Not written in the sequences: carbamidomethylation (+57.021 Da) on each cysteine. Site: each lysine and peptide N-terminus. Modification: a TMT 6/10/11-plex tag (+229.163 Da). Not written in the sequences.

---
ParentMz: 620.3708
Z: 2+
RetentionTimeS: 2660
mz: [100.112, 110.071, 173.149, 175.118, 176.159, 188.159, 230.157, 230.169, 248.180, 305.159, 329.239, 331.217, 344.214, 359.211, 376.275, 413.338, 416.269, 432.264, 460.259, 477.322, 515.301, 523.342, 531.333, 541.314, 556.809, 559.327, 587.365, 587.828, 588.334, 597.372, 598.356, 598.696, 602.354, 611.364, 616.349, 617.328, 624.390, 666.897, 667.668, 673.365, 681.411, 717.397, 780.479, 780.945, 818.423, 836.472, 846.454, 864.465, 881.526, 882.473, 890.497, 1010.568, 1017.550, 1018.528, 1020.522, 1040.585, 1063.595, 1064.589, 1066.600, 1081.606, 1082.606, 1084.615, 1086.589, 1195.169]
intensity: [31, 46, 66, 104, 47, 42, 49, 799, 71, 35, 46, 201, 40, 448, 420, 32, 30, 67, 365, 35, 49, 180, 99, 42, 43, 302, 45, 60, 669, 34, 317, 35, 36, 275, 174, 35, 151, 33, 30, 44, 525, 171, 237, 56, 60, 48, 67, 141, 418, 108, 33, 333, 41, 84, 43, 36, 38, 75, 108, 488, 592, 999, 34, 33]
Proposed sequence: ETVGTFK
Estimated probability: 99%
Chemical formula: C51[13C]8H96N10[15N]2O16
Calculated mass: 1238.7276 Da
Error: -0.5 ppm
Intensity explained: 49%
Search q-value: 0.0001
Organism: Felis catus
Precursor neutral mass: 1238.727 Da
Order not fixed by the main ion series: none
Annotation:
y_1: 376.275
y_2: 523.342
y_3: 624.390
y_4: 681.411
y_5: 780.479
y_6: 881.526
b_1: 359.211
b_2: 460.259
b_3: 559.327
b_4: 616.349
b_5: 717.397
b_6: 864.465
b_3-18: 541.314
b_6-18: 846.454
a_1: 331.217
a_2: 432.264
a_3: 531.333
a_6: 836.472
p-18^2: 611.364
cleaved tag: 230.169

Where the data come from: Sampled organism(s): Felis catus. Recorded for this sample: material: kidney cortex. Protein cleavage by trypsin. Measured on Orbitrap Fusion Lumos.